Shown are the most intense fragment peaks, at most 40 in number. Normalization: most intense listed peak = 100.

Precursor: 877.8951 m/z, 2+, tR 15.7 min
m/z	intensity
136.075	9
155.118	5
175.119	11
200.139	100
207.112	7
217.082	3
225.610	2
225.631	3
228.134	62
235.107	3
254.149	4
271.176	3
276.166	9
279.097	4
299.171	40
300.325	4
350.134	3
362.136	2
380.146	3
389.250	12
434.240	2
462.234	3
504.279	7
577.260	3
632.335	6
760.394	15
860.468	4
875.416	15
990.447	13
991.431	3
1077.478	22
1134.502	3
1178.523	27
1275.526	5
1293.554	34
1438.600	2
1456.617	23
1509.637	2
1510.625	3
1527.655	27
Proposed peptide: [Carbamidomethyl]-GLAYDTSDDQQDITR, probability 70%
Observed mass: 1753.776 Da
Peak labels:
136.075	9	imm Y
155.118	5	unassigned
175.119	11	y1
200.139	100	a2
207.112	7	AY-CO internal
217.082	3	DT internal
225.610	2	unassigned
225.631	3	unassigned
228.134	62	b2
235.107	3	AY internal
254.149	4	unassigned
271.176	3	a3
276.166	9	y2
279.097	4	YD internal
299.171	40	b3
300.325	4	unassigned
350.134	3	AYD internal
362.136	2	YDT-H2O internal
380.146	3	YDT internal
389.250	12	y3
434.240	2	a4
462.234	3	b4
504.279	7	y4
577.260	3	b5
632.335	6	y5
760.394	15	y6
860.468	4	unassigned
875.416	15	y7
990.447	13	y8
991.431	3	unassigned
1077.478	22	y9
1134.502	3	unassigned
1178.523	27	y10
1275.526	5	unassigned
1293.554	34	y11
1438.600	2	y12-H2O
1456.617	23	y12
1509.637	2	y13-H2O
1510.625	3	y13-NH3
1527.655	27	y13

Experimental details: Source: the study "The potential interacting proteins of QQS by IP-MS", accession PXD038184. The sample was sourced from Arabidopsis thaliana. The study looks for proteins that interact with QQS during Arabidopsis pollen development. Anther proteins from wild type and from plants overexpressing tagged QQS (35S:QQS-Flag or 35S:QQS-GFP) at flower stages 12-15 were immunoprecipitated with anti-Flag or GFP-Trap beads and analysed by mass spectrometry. The sample: material: anthers; time: flower stage 12-15; extract: immunoprecipitate. Digestion enzyme: trypsin. Spectra were acquired by HCD fragmentation; the instrument was LTQ.